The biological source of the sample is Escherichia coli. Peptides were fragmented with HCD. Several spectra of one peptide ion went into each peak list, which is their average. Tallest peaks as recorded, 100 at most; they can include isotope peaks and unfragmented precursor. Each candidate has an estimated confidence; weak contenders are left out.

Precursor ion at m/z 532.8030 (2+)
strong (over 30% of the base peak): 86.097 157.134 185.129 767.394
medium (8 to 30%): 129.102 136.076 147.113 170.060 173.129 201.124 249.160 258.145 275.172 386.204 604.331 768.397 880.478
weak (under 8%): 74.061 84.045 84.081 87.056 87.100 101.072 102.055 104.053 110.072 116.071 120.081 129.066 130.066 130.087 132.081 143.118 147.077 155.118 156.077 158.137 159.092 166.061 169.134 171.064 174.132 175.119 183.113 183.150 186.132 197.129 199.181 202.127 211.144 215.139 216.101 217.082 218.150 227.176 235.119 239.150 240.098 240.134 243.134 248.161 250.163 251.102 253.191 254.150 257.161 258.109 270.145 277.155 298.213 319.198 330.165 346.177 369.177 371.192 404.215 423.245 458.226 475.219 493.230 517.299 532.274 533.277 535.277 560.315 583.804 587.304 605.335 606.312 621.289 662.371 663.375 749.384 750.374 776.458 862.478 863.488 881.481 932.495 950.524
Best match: AIIYSLEQK
Probability: 0.99
Next best: -
PTMs: none
Formula: C49H81N11O15
Calculated mass: 1063.5914 Da
Intensity explained: 78%
Stretches of unproven order: A1-I2
What each peak is: imm E-H2O at 84.045, imm K-NH3 at 84.081, imm L/I at 86.097, imm L/I 13C at 87.100, imm Q at 101.072, imm E at 102.055, y1-H2O at 129.102, y1-NH3 at 130.087, imm Y at 136.076, y1 at 147.113, a2 at 157.134, a2 13C at 158.137, int(SL-CO) at 173.129, int(SL-CO) 13C at 174.132, int(SL-H2O) at 183.113, b2 at 185.129, b2 13C at 186.132, int(II-CO) at 199.181, int(SL) at 201.124, int(SL) 13C at 202.127, int(LE-CO) at 215.139, int(II) at 227.176, int(EQ-H2O) at 240.098, int(LE) at 243.134, int(IY-CO) at 249.160, int(IY-CO) 13C at 250.163, int(YS) at 251.102, y2-H2O at 257.161, int(EQ) at 258.109, y2-NH3 at 258.145, y2 at 275.172, int(IY) at 277.155, b3 at 298.213, int(SLE) at 330.165, int(LEQ) at 371.192, y3-H2O at 386.204, y3 at 404.215, int(SLEQ) at 458.226, int(YSLE) at 493.230, y4 at 517.299, y5-NH3 at 587.304, y5 at 604.331, y5 13C at 605.335, y6-H2O at 749.384, y6-NH3 at 750.374, y6 at 767.394, y6 13C at 768.397, y7 at 880.478, y7 13C at 881.481